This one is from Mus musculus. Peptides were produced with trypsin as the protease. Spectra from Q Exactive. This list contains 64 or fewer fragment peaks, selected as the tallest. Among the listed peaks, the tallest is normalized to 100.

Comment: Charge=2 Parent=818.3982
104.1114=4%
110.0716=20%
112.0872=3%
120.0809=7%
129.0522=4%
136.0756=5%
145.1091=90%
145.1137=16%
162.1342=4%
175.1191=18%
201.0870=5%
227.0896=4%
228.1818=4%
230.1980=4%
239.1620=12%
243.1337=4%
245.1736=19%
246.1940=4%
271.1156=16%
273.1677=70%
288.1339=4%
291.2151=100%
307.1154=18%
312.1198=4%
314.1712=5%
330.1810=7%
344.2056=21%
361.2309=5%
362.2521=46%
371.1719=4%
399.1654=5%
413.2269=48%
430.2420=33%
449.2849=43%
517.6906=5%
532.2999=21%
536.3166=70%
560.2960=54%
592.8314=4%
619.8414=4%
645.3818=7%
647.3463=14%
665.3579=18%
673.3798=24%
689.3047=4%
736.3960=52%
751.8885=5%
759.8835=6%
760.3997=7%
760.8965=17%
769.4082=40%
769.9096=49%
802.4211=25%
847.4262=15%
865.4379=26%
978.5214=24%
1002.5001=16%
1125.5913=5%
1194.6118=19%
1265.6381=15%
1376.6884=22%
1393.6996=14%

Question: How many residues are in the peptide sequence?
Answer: 12 residues.

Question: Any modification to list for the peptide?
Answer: Yes, the peptide has an iTRAQ 4-plex tag on the N-terminus, phosphorylation on S3 and an iTRAQ 4-plex tag on K12.

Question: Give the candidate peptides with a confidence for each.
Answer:
* (+144.10)-QAS(+79.97)FLEAESSAK(+144.10)	very strong

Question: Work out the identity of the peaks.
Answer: y1 291.2151 | y2 362.2521 | y3 449.2849 | y4 536.3166 | y5 665.3579 | y6 736.3960 | y7 865.4379 | y8 978.5214 | y9 1125.5913 | b1 273.1677 | b2 344.2056 | y5-H2O 647.3463 | y7-H2O 847.4262 | y10-H3PO4 1194.6118 | b3-H3PO4 413.2269 | b4-H3PO4 560.2960 | b5-H3PO4 673.3798 | b6-H3PO4 802.4211 | b8-H3PO4 1002.5001 | a1 245.1736 | p-H3PO4²⁺ 769.4082 | internal EA 201.0870 | internal LE 243.1337 | internal LEA 314.1712 | immonium F 120.0809 | intact tag 145.1091 | p-H3PO4²⁺ iso1 769.9096

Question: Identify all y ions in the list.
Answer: y1, y2, y3, y4, y5, y6, y7, y8 and y9.

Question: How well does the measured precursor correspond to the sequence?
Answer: Since the calculated m/z is 818.3971, the error works out to +1.3 ppm.